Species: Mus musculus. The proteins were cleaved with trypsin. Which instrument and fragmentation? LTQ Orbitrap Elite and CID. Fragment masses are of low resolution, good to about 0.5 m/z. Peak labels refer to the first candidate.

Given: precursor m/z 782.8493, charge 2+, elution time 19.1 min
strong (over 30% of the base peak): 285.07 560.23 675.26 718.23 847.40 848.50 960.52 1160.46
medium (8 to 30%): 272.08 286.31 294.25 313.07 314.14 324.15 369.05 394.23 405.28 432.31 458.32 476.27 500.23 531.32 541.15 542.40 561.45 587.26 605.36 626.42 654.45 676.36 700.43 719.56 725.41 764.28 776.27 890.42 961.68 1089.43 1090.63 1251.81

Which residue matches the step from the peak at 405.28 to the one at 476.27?
That is a gap of 70.99, so it matches alanine (A) (residue mass 71.04).

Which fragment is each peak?
ion	m/z
y3	432.31
y4	560.23
y5	675.26
y6	776.27
y7	847.40
y8	960.52
y9	1089.43
y10	1160.46
b4	405.28
b5	476.27
b6	605.36
b7	718.23
b9	890.42
b5-H2O	458.32
b6-H2O	587.26
b7-H2O or y13-H2O²⁺	700.43
y5 iso1	676.36
y7 iso1	848.50
y8 iso1	961.68
y9 iso1	1090.63

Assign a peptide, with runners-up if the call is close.
1. M(ox)AGEAELATDQQER, secure, 99%

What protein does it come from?
Hsp70-binding protein 1 (Hspbp1, Q99P31), residues 105 to 118.

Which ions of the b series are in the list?
b4, b5, b6, b7 and b9.